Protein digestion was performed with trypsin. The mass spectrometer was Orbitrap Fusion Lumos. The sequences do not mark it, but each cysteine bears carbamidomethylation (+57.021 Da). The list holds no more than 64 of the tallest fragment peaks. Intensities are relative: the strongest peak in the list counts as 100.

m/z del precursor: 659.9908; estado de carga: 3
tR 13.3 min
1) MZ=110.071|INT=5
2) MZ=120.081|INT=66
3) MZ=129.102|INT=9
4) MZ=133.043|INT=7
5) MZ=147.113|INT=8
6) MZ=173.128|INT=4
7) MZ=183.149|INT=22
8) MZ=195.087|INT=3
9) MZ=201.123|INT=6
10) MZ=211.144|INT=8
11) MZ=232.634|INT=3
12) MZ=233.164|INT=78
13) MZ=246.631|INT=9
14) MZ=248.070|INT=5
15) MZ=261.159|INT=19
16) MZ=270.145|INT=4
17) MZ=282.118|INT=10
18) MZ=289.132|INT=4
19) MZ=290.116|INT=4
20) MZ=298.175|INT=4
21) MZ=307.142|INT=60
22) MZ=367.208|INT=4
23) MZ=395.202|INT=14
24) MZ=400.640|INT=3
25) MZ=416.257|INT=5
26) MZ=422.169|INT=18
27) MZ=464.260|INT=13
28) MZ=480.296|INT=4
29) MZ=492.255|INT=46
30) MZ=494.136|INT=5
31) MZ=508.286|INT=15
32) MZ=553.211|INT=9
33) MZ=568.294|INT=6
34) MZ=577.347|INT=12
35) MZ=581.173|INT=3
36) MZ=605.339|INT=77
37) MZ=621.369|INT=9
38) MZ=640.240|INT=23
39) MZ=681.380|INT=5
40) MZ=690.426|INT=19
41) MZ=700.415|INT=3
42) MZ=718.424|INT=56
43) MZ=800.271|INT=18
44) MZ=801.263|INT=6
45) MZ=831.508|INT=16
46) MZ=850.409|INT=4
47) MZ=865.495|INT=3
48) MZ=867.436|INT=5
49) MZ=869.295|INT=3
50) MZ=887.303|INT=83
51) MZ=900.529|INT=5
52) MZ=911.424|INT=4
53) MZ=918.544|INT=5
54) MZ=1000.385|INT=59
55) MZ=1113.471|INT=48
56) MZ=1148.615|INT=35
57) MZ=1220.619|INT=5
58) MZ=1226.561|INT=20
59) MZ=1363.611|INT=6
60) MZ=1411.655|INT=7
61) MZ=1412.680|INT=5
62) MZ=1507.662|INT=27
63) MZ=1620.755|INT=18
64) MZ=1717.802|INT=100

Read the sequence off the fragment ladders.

A precursor at m/z 659.9908 with charge 3+ means a neutral mass of 1976.951 Da.

y series, read from the C-terminus, beginning at water plus a proton (19.018):
y1 147.113: +128.095 = K
y2 307.142: +160.029 = C(+57.02)
y3 422.169: +115.027 = D
y4 553.211: +131.042 = M
y5 640.240: +87.029 = S
y6 800.271: +160.031 = C(+57.02)
y7 887.303: +87.032 = S
y8 1000.385: +113.082 = L/I
y9 1113.471: +113.086 = L/I
y10 1226.561: +113.090 = L/I
y11 1363.611: +137.050 = H
y13 1507.662: +144.051 = tentatively G + S, order unknown
y14 1620.755: +113.093 = L/I
y15 1717.802: +97.047 = P
What remains between the final y ion and the whole peptide (MH+)? 260.16 = tentatively F + L/I, order unknown

b series | from N-terminus | start H+ (1.007):
b2 261.159: +260.152 = tentatively F + L/I, order unknown
b? 865.495: +604.336 = a stretch of undetermined residues

Combined: [260.152 Da]PL[144.051 Da]HLLLSCSMDCK. These steps give only the mass of each gap. L stands for leucine or isoleucine, which have the same mass.

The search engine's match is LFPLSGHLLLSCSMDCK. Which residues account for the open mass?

260.152 Da is LF, whose residues add up to 260.152.
144.051 Da is SG, whose residues add up to 144.053.
Total: 1976.952 Da calculated, 1976.951 Da from the precursor.

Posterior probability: 99%
Assigned peaks:
| m/z | ion |
|---|---|
| 147.11 | y1 |
| 307.14 | y2 |
| 422.17 | y3 |
| 553.21 | y4 |
| 640.24 | y5 |
| 800.27 | y6 |
| 400.64 | y6^2 |
| 887.30 | y7 |
| 1000.39 | y8 |
| 1113.47 | y9 |
| 1226.56 | y10 |
| 1363.61 | y11 |
| 1507.66 | y13 |
| 1620.76 | y14 |
| 1717.80 | y15 |
| 261.16 | b2 |
| 865.50 | b8 |
| 129.10 | y1-H2O |
| 289.13 | y2-H2O |
| 290.12 | y2-NH3 |
| 869.30 | y7-H2O |
| 233.16 | a2 |
| 173.13 | int. LS-CO |
| 183.15 | int. PL-CO |
| 195.09 | int. GH |
| 201.12 | int. LS |
| 211.14 | int. PL |
| 248.07 | int. SC |
| 282.12 | int. SGH |
| 298.18 | int. PLS |
| 395.20 | int. LSGH |
| 492.26 | int. PLSGH |
| 494.14 | int. CSMD |
| 605.34 | int. PLSGHL |
| 110.07 | Imm-H |
| 120.08 | Imm-F |
| 133.04 | Imm-C(cam) |